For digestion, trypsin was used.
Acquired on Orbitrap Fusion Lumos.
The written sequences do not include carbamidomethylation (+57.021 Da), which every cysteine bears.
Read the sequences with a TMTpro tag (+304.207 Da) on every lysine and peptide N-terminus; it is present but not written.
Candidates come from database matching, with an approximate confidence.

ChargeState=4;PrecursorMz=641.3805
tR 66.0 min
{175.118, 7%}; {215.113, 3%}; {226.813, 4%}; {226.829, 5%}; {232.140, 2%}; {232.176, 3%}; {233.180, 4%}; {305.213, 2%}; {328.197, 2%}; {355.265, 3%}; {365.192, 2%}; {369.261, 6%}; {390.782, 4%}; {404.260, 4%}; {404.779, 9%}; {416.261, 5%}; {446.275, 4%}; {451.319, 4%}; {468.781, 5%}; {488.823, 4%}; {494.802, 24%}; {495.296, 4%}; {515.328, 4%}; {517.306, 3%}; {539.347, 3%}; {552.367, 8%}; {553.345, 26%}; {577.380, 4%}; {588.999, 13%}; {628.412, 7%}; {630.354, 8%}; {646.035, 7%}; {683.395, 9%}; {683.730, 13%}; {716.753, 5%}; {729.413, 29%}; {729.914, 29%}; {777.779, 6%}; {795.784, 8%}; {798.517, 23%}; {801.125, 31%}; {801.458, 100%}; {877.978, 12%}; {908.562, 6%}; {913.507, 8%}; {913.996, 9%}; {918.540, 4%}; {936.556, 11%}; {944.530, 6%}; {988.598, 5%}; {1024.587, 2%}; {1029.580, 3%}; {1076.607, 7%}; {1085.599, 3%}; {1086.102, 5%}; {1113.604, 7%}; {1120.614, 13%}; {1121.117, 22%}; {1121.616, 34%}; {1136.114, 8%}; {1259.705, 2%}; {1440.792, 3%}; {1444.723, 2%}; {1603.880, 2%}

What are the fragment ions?
y1	175.118
y2-NH3	215.113
y2	232.140
intact tag	305.213
y3-NH3	328.197
b1++	369.261
b2++	404.779
y4	416.261
b4++	488.823
y5	515.328
b5++	553.345
b10+++	588.999
y6	628.412
b13+++	683.395
b13+++ M+1	683.730
y13++	729.413
y13++ M+1	729.914
y8	798.517
y16++	877.978
b13++	1024.587
y10	1076.607
y13-NH3	1440.792

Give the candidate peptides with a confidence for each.
KAPAEPQRYDAVLVAIGR [very high]